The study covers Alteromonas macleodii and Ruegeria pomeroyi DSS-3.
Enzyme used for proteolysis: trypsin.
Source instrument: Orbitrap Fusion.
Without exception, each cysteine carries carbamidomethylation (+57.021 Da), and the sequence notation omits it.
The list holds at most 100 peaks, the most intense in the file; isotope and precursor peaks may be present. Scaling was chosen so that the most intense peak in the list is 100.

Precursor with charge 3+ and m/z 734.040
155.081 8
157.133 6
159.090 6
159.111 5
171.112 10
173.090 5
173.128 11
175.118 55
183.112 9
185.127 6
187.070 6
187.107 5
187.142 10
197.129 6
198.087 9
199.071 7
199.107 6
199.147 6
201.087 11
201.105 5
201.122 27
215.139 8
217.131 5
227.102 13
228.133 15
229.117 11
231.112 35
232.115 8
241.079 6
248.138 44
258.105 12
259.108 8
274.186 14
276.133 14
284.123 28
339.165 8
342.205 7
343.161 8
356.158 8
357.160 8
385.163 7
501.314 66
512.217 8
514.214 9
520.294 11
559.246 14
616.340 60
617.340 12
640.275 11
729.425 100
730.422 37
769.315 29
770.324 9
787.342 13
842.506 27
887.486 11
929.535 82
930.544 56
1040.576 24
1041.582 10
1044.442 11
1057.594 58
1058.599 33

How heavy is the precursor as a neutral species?
The m/z less the proton mass (1.00728), all multiplied by 3, is 2199.098 Da.

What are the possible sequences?
* QFPEGPMQEVQSLLDNIVR | very high

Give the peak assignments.
155.081 -> internal GP, 173.128 -> internal SL-CO, 175.118 -> y1+, 183.112 -> internal SL-H2O, 187.070 -> internal EG, 199.107 -> internal PE-CO, 201.122 -> internal SL, 227.102 -> internal PE, 228.133 -> internal VQ, 229.117 -> internal EV, 248.138 -> a2+, 258.105 -> internal QE, 274.186 -> y2+, 276.133 -> b2+, 284.123 -> internal PEG, 343.161 -> internal LDN, 356.158 -> b3-NH3+, 357.160 -> internal PMQ, 501.314 -> y4+, 512.217 -> internal PEGPM, 520.294 -> y9-H2O++, 559.246 -> b5+, 616.340 -> y5+, 617.340 -> y5+ M+1, 640.275 -> internal PEGPMQ, 729.425 -> y6+, 787.342 -> b7+, 842.506 -> y7+, 929.535 -> y8+, 930.544 -> y8+ M+1, 1040.576 -> y9-NH3+, 1041.582 -> y9-NH3+ M+1, 1044.442 -> b9+, 1057.594 -> y9+, 1058.599 -> y9+ M+1

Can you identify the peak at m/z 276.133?
At m/z 276.133: b2+, corresponding to the first 2 residues (QF), charge 1+.

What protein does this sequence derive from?
DUF302 domain-containing protein (SPO3273, Q5LND8, Ruegeria pomeroyi), residues 160 to 178.

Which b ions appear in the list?
b2, b5, b7 and b9.

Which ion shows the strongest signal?
The peak at m/z 729.425 is assigned to y6+, which represents the last 6 residues (LDNIVR), charge 1+.